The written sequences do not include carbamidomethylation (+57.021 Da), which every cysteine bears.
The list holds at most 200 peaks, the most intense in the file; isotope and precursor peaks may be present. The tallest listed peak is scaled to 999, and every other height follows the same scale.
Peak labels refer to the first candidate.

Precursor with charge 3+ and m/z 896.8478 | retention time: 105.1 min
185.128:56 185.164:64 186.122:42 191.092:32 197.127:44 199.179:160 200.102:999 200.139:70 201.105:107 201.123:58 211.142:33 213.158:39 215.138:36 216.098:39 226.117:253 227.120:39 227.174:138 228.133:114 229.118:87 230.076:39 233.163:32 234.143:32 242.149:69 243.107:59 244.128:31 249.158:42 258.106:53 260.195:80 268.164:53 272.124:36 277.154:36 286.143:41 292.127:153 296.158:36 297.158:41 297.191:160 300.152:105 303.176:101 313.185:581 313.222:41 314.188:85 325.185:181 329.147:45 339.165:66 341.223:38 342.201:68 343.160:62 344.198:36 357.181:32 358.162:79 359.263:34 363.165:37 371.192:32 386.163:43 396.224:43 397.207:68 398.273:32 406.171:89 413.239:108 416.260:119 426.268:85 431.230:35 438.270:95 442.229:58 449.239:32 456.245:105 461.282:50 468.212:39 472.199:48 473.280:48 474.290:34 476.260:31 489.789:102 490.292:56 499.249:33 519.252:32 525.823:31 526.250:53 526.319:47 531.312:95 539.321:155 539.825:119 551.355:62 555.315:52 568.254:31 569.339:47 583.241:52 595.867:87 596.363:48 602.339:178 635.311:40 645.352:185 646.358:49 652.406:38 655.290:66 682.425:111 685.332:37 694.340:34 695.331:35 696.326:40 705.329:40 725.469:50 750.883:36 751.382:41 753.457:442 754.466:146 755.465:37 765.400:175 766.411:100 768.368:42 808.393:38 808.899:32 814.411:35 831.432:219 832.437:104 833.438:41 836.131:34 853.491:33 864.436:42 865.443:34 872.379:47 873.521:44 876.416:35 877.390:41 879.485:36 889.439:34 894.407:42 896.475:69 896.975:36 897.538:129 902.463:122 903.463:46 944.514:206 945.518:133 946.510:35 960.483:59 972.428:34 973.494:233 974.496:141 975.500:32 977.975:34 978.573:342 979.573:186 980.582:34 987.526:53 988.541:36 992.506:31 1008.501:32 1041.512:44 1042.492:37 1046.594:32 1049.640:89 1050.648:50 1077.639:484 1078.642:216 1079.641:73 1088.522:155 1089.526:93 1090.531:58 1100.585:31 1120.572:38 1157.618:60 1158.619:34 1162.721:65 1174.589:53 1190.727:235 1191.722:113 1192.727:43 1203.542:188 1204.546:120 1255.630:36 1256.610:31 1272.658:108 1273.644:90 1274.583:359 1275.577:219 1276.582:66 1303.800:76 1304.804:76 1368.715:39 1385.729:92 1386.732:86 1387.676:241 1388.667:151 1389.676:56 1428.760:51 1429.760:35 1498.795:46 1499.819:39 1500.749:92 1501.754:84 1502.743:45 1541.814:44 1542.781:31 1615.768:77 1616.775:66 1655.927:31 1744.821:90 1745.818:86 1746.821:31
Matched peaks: 226.117 = PAG internal; 227.120 = PAG internal isotope; 228.133 = AGV internal; 260.195 = y2+; 272.124 = GDV internal; 300.152 = ALD internal; 325.185 = PAGV internal; 329.147 = DNV internal; 341.223 = b3+; 342.201 = LDL internal; 343.160 = IDN internal; 359.263 = y3+; 386.163 = NGDV internal; 413.239 = ALDL internal; 438.270 = PAGVI internal; 442.229 = IDNV internal; 456.245 = LIDN internal; 461.282 = b9++; 474.290 = y4+; 489.789 = b10++; 490.292 = b10++ isotope; 531.312 = y5+; 539.321 = b11++; 539.825 = b11++ isotope; 551.355 = PAGVIL internal; 569.339 = b5+; 595.867 = b12++; 596.363 = b12++ isotope; 645.352 = y6+; 646.358 = y6+ isotope; 652.406 = b13++; 682.425 = b6+; 725.469 = a7+; 753.457 = b7+; 754.466 = b7+ isotope; 755.465 = b7+ 2nd isotope; 814.411 = y7-NH3+; 831.432 = y7+; 832.437 = y7+ isotope; 833.438 = y7+ 2nd isotope; 944.514 = y8+; 945.518 = y8+ isotope; 978.573 = b10+; 979.573 = b10+ isotope; 980.582 = b10+ 2nd isotope; 1049.640 = a11+; 1050.648 = a11+ isotope; 1077.639 = b11+; 1078.642 = b11+ isotope; 1079.641 = b11+ 2nd isotope; 1157.618 = y10+; 1158.619 = y10+ isotope; 1162.721 = a12+; 1190.727 = b12+; 1191.722 = b12+ isotope; 1192.727 = b12+ 2nd isotope; 1255.630 = y11-NH3+; 1272.658 = y11+; 1303.800 = b13+; 1304.804 = b13+ isotope; 1368.715 = y12-NH3+; 1385.729 = y12+; 1386.732 = y12+ isotope; 1498.795 = y13+
Assignment: RALDLLAPAGVILIDNVLWNGDVLK
Match confidence: 99%
Mods: none | Formula: C124H206N32O34 | Monoisotopic mass: 2687.5374 Da | Precursor mass error: -5.9 ppm | Share of listed intensity explained: 39% | Backbone bonds with an ion: 18 of 24 | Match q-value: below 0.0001

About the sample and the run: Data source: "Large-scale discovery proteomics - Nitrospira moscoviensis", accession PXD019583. Sample source (organism): Nitrospira moscoviensis. The proteins were cleaved with trypsin. The mass spectrometer was Q Exactive.